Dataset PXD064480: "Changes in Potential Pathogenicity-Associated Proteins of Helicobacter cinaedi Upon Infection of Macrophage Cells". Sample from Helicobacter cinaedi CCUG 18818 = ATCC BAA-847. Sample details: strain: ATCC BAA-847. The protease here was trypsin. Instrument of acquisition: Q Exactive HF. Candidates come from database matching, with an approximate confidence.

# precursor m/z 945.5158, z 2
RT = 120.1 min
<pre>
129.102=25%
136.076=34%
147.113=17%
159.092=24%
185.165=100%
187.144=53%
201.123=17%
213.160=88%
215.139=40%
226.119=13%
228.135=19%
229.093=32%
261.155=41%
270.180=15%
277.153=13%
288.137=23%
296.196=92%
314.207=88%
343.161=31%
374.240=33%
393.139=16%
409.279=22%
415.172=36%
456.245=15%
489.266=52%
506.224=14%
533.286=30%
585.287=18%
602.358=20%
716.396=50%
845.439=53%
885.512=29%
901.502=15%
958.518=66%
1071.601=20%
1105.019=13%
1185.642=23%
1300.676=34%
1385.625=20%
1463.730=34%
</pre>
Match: LVTLYDNLLENIDLNK
P(correct): 0.99
Mods: none
Monoisotopic mass: 1889.0146 Da
Matched intensity: 81%
Cleavages seen: 14 of 15
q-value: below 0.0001
Protein: DNA polymerase I (polA, A0AAI8MQY8)
Location: 241-256
Organism: Helicobacter cinaedi
What each peak is: y1 = 147.113, y2 = 261.155, y3 = 374.240, y4 = 489.266, y5 = 602.358, y6 = 716.396, y7 = 845.439, y8 = 958.518, y9 = 1071.601, y10 = 1185.642, y11 = 1300.676, y12 = 1463.730, b2 = 213.160, b3 = 314.207, y1-H2O = 129.102, b3-H2O = 296.196, b4-H2O = 409.279, a2 = 185.165, internal TL-CO = 187.144, internal VT = 201.123, internal TL = 215.139, internal NL = 228.135, internal LY = 277.153, internal DNL = 343.161, internal YDN = 393.139, internal DNLL = 456.245, internal LYDN = 506.224, Imm-Y = 136.076